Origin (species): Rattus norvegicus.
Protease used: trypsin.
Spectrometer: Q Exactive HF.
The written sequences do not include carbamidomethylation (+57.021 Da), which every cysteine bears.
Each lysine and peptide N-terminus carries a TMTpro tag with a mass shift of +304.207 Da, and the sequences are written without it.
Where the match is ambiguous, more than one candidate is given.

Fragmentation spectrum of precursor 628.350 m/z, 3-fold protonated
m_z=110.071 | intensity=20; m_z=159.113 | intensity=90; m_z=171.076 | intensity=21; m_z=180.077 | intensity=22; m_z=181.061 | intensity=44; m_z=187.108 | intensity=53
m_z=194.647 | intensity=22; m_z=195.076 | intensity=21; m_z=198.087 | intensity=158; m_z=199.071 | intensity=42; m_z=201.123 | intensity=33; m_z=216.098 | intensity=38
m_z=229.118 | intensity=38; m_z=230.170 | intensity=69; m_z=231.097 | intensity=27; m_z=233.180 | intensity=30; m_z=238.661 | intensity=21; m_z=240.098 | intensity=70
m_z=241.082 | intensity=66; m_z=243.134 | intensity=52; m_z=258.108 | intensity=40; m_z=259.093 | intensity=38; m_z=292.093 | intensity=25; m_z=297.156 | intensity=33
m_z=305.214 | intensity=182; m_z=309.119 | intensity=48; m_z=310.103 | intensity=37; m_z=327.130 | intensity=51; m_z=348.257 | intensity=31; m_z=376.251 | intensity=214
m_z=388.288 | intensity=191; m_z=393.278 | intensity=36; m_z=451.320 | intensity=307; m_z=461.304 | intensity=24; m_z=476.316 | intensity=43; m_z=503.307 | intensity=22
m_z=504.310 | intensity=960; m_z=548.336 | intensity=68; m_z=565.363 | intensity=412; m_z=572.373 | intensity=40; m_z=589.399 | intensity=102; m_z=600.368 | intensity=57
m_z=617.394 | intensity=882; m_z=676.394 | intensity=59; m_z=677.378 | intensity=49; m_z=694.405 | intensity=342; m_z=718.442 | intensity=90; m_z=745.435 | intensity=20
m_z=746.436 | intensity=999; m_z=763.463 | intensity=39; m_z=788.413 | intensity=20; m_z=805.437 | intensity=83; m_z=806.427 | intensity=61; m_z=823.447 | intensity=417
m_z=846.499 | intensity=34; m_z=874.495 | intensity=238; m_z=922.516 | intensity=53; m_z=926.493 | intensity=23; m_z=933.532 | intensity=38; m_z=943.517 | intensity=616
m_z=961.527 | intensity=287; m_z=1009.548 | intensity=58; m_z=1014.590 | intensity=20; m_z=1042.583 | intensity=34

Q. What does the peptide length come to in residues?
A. 11 residues in total.

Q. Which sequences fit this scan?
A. {"AQLEQSVEENK": "99%"}

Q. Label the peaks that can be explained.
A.
159.113  int. SV-CO
187.108  int. SV
198.087  int. QS-H2O
201.123  int. VE-CO
216.098  int. QS
229.118  int. VE
231.097  int. EE-CO
240.098  int. EQ-H2O
241.082  int. EE-H2O
243.134  int. LE
258.108  int. EQ
259.093  int. EE
305.214  intact tag
348.257  a1
376.251  b1
451.320  y1
476.316  a2
504.310  b2
548.336  y2-NH3
565.363  y2
589.399  a3
600.368  b3-NH3
617.394  b3
676.394  y3-H2O
677.378  y3-NH3
694.405  y3
718.442  a4
746.436  b4
805.437  y4-H2O
806.427  y4-NH3
823.447  y4
846.499  a5
874.495  b5
922.516  y5
933.532  a6
943.517  b6-H2O
961.527  b6
1009.548  y6
1042.583  b7-H2O

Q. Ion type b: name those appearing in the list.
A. b1, b2, b3, b4, b5 and b6.

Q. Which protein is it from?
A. Neurabin-2 (Ppp1r9b, O35274), residues 707 to 717.

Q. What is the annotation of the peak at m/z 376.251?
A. The ion observed at m/z 376.251 is b1. It represents the first residue (A), charge 1+.

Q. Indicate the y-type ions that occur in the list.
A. y1, y2, y3, y4, y5 and y6.